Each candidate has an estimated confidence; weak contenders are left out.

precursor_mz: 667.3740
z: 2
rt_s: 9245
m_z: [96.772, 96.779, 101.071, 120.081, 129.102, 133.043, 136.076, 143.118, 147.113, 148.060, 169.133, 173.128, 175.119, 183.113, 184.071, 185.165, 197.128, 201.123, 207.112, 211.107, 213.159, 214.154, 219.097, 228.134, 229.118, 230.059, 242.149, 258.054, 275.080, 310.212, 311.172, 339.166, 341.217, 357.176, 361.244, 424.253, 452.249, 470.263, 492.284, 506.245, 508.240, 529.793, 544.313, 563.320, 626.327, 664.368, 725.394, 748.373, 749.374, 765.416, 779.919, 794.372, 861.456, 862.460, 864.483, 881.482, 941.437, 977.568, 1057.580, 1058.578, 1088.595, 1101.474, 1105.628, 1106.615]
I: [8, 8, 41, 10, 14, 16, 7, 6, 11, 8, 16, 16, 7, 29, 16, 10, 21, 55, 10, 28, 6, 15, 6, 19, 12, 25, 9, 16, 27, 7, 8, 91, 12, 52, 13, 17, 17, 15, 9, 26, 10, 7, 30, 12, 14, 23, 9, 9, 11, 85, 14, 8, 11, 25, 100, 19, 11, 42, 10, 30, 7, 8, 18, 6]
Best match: EVQIVTTAMTLK
Probability correct: 99%
Elemental formula: C58H104N14O19S | Error: +0.9 ppm | Matched intensity: 59% | Bonds covered: 9 of 11 | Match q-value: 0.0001 | Neutral mass: 1332.733 Da | Order not fixed by the main ion series: E1-V2, T10-L11
Fragment matches: 864.48 -> y(8) | 339.17 -> b(3)-H2O | 765.42 -> y(7) | 201.12 -> a(2) | 357.18 -> b(3) | 977.57 -> y(9) | 101.07 -> Q immonium | 544.31 -> y(10)-H2O^2+ | 211.11 -> b(2)-H2O | 664.37 -> y(6) | 228.13 -> internal VQ | 1105.63 -> y(10) | 452.25 -> b(4)-H2O | 470.26 -> b(4) | 214.15 -> internal QI-CO | 129.10 -> y(1)-H2O | 361.24 -> y(3) | 563.32 -> y(5) | 341.22 -> internal VQI | 229.12 -> b(2) | 147.11 -> y(1) | 185.17 -> internal IV-CO | 492.28 -> y(4) | 242.15 -> internal QI | 1088.60 -> y(10)-NH3 | 213.16 -> internal IV
Apparently also in the isolation window: C[+57.0215]NPVLLEPMMK, 2+, precursor 666.33. Ions: 275.08 -> b(2) | 506.25 -> y(4) | 748.37 -> y(6) | 861.46 -> y(7) | 1057.58 -> y(9)

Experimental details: Experimental condition: organism: Synechococcus; treatment: cyanophage infection. The digestion used trypsin. For these measurements the instrument was Q Exactive and fragmentation was done by HCD.